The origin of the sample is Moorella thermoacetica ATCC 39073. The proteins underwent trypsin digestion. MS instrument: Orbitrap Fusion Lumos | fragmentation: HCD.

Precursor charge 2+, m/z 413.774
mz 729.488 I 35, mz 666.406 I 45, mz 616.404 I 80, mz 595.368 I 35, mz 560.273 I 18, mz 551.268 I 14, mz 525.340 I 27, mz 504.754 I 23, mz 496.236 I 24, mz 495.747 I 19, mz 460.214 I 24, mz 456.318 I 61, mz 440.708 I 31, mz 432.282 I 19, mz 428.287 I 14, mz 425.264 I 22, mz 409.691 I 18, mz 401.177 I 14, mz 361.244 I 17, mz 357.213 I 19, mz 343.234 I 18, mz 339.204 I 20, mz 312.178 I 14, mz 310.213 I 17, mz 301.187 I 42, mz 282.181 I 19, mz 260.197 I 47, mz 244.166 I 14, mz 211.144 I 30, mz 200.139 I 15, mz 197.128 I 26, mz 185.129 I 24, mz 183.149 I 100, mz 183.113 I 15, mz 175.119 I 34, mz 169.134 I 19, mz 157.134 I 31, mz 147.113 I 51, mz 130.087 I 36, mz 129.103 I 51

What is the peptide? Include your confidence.
* PIAIATLK [0.99]

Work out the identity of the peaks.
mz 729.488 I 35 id y7, mz 666.406 I 45 id ?, mz 616.404 I 80 id y6, mz 595.368 I 35 id ?, mz 560.273 I 18 id ?, mz 551.268 I 14 id ?, mz 525.340 I 27 id ?, mz 504.754 I 23 id ?, mz 496.236 I 24 id ?, mz 495.747 I 19 id ?, mz 460.214 I 24 id ?, mz 456.318 I 61 id ?, mz 440.708 I 31 id ?, mz 432.282 I 19 id y4, mz 428.287 I 14 id ?, mz 425.264 I 22 id ?, mz 409.691 I 18 id ?, mz 401.177 I 14 id ?, mz 361.244 I 17 id y3, mz 357.213 I 19 id int AIAT, mz 343.234 I 18 id y3-H2O, mz 339.204 I 20 id ?, mz 312.178 I 14 id ?, mz 310.213 I 17 id ?, mz 301.187 I 42 id ?, mz 282.181 I 19 id b3, mz 260.197 I 47 id y2, mz 244.166 I 14 id ?, mz 211.144 I 30 id b2, mz 200.139 I 15 id ?, mz 197.128 I 26 id ?, mz 185.129 I 24 id ?, mz 183.149 I 100 id a2, mz 183.113 I 15 id ?, mz 175.119 I 34 id ?, mz 169.134 I 19 id ?, mz 157.134 I 31 id ?, mz 147.113 I 51 id y1, mz 130.087 I 36 id y1-NH3, mz 129.103 I 51 id y1-H2O

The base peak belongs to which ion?
m/z 183.149 is a2: the first 2 residues (PI), charge 1+, minus CO.

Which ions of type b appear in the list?
b2 and b3.